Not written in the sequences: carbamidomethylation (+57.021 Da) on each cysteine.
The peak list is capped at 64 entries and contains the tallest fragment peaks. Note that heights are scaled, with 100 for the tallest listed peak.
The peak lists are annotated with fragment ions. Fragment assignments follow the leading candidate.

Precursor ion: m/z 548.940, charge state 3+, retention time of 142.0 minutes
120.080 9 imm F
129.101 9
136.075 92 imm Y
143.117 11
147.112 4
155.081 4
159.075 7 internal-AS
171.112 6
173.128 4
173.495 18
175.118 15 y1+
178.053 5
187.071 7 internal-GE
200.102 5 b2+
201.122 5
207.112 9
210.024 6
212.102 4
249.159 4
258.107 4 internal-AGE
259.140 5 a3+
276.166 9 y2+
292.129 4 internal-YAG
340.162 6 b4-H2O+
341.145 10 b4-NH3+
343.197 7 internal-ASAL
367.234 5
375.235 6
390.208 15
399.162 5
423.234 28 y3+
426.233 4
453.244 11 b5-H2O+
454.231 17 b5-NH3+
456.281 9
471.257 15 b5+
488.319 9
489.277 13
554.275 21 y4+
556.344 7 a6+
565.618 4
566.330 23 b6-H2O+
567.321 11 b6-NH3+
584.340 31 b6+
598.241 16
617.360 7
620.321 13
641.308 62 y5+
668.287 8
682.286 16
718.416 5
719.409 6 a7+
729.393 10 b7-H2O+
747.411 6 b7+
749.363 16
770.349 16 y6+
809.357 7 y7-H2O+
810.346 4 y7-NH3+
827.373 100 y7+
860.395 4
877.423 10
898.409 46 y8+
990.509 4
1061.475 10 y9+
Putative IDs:
1) QASALLYAGESMFTR: 99%
Modifications: none | Formula: C72H113N19O23S | Calculated monoisotopic mass: 1643.7977 Da | Intensity explained: 70% | Backbone bonds with an ion: 11 of 14 | Protein: Epididymis-specific alpha-mannosidase (Man2b2, O54782) | Residues: 374-388 | Taxon: Mus musculus | Order not shown by the fragments: Q1-A2, S3-L5

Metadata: Species sampled: Mus musculus. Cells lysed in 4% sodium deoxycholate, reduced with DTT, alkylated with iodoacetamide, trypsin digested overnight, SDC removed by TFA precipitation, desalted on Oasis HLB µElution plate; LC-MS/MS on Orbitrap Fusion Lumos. Digest: trypsin. The instrument was Orbitrap Fusion Lumos, and the fragmentation method was HCD.